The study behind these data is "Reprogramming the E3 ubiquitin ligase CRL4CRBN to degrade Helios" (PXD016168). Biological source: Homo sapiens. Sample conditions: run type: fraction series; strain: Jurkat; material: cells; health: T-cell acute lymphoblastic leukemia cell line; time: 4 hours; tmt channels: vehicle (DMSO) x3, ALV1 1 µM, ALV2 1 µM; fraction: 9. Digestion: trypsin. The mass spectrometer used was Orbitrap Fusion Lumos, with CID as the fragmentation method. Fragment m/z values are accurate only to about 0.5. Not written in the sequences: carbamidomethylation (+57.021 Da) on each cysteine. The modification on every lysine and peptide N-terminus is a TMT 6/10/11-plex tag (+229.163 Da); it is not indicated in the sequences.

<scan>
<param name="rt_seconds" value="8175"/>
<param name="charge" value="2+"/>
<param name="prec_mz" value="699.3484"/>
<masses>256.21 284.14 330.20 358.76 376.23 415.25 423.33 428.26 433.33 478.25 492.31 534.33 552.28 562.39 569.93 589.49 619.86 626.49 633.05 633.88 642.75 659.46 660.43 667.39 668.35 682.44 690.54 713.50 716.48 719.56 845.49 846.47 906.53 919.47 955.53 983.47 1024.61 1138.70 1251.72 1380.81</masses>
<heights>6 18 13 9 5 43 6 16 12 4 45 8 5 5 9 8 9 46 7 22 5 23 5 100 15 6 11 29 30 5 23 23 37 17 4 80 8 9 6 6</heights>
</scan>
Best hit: M[Oxidation]DPAWHPWL - 99%
Modifications: oxidation on M1 | Elemental formula: C64[13C]4H93N14[15N]O15S | Precursor error: +1.5 ppm | Matched intensity: 39% | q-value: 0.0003 | Source protein: Transformation/transcription domain-associated protein (TRRAP, Q9Y4A5) | Location: 3851-3859 | Organism: Homo sapiens | Observed mass: 1396.682 Da | Order not shown by the fragments: M1-D2, P7-W8
Matched peaks: y3 (415.25), y4 (552.28), y7 (906.53), b2 (492.31), b3 (589.49), b4 (660.43), b5 (846.47), b6 (983.47), b8++ (633.88), y4-H2O (534.33), a6 (955.53), prec-H2O++ (690.54)